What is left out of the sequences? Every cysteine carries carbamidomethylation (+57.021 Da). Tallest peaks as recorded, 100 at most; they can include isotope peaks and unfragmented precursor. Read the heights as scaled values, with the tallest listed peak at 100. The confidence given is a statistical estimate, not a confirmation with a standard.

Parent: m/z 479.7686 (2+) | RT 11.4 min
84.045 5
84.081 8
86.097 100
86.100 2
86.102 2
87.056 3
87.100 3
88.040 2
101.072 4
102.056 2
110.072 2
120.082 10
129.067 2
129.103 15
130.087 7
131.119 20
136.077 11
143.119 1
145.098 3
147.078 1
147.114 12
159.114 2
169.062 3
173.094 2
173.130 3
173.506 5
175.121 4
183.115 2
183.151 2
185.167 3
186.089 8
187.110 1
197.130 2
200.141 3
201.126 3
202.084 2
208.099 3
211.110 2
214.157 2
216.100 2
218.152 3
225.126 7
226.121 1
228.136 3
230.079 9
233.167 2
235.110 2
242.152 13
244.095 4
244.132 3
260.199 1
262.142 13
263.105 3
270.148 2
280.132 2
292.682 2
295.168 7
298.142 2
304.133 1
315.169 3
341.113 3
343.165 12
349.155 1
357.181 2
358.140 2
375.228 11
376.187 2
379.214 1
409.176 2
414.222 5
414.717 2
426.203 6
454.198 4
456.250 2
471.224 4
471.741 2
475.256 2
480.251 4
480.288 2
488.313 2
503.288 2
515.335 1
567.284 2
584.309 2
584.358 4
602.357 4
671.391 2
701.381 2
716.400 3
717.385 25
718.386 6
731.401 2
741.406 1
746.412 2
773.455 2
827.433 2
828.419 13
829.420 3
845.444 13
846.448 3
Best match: LQDNIIDK
Match confidence: confident
Mods: none; Calculated mass: 957.5131 Da; Error: +9.9 ppm; Bonds covered: 7 of 7; Taxon: Saccharomyces cerevisiae; Order not shown by the fragments: none
Peak assignments: 84.045 is immonium Q-NH3, 84.081 is immonium K-NH3, 86.097 is immonium L/I, 87.056 is immonium N, 88.040 is immonium D, 101.072 is immonium Q, 129.103 is y1-H2O+, 130.087 is y1-NH3+, 147.114 is y1+, 200.141 is internal NI-CO, 202.084 is internal DN-CO, 214.157 is a2+, 216.100 is internal QD-CO, 225.126 is b2-NH3+, 228.136 is internal NI, 230.079 is internal DN, 242.152 is b2+, 244.095 is internal QD, 244.132 is y2-H2O+, 262.142 is y2+, 343.165 is internal DNI, 357.181 is b3+, 358.140 is internal QDN, 375.228 is y3+, 414.222 is y7-H2O++, 414.717 is y7-NH3++, 454.198 is b4-NH3+, 456.250 is internal DNII, 471.224 is b4+, 488.313 is y4+, 567.284 is b5-NH3+, 584.309 is b5+, 602.357 is y5+, 717.385 is y6+, 718.386 is y6+ M+1, 827.433 is y7-H2O+, 828.419 is y7-NH3+, 829.420 is y7-NH3+ M+1, 845.444 is y7+, 846.448 is y7+ M+1

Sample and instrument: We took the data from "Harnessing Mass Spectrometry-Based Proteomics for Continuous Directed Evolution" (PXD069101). Organism(s): Saccharomyces cerevisiae. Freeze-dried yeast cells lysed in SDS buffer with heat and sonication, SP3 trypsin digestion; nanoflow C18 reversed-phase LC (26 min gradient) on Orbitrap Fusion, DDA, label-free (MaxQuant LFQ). Recorded for this sample: method: nano C18 LC, Orbitrap Fusion DDA, label-free. Protease: trypsin. For these spectra the fragmentation method was HCD.